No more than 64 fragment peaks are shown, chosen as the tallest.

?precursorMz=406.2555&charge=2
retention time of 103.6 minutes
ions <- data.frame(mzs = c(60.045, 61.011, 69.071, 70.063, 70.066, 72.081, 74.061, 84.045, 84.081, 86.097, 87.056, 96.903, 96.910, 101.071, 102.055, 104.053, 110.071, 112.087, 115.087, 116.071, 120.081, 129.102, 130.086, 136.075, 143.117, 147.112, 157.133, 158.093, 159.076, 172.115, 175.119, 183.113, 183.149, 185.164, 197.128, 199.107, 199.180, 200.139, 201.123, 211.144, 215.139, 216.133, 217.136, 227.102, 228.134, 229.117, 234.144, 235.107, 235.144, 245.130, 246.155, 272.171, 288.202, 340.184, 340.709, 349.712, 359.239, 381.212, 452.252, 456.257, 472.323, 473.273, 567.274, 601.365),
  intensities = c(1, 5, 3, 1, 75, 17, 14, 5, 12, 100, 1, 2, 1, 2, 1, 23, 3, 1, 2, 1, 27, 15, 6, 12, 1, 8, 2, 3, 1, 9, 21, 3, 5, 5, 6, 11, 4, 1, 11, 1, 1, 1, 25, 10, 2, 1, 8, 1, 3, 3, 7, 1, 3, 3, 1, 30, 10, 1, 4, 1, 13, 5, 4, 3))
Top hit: PLELAIR
ID confidence: toss-up, 50%
Observed mass: 810.496 Da
Fragment ions:
70.066,immonium P
84.045,immonium E-H2O
86.097,immonium L/I
102.055,immonium E
112.087,immonium R-NH3
158.093,y1-NH3
175.119,y1
183.149,a2
211.144,b2
288.202,y2
340.184,b3
359.239,y3
472.323,y4
601.365,y5

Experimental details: Recorded for this sample: organism: cyanobacterial consortium (Candidatus Phormidium alkaliphilum with heterotrophic bacteria); material: cell pellet; treatment: 13C-bicarbonate (2% 13C); setting: stirred photobioreactor, 16:8 h light:dark. Peptides were produced with trypsin as the protease. The mass spectrometer used was Q Exactive, with HCD as the fragmentation method.